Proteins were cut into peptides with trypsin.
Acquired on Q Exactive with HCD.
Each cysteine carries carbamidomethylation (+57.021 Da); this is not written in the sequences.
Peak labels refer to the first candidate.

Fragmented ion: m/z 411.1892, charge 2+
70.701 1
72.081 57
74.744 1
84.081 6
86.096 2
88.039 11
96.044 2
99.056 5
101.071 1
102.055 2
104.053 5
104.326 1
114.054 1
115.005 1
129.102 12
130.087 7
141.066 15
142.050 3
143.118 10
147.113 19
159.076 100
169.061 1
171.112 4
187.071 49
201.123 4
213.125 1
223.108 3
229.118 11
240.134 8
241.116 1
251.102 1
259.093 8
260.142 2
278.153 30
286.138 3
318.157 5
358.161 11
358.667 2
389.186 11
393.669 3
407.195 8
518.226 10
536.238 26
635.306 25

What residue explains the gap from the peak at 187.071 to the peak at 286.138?
They sit 99.067 apart, and that matches valine (V) (residue mass 99.068).

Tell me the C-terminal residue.
That is lysine (K).

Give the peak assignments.
immonium V (72.081), immonium K-NH3 (84.081), a1 (88.039), immonium E (102.055), immonium M (104.053), y1-H2O (129.102), y1-NH3 (130.087), internal AV-CO (143.118), y1 (147.113), a2 (159.076), b2-H2O (169.061), internal AV (171.112), b2 (187.071), internal VE-CO (201.123), internal VE (229.118), internal EE (259.093), y2-H2O (260.142), y2 (278.153), b3 (286.138), y5++ (318.157), internal VEE (358.161), y3-H2O (389.186), y3 (407.195), y4-H2O (518.226), y4 (536.238), y5 (635.306)

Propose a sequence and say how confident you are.
DAVEEMK (99%)

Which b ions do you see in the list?
b2 and b3.

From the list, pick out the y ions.
y1, y2, y3, y4 and y5.

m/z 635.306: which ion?
mz=635.306; ion=y5; description=the last 5 residues (VEEMK), charge 1+

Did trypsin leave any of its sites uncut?
Missed cleavages: none.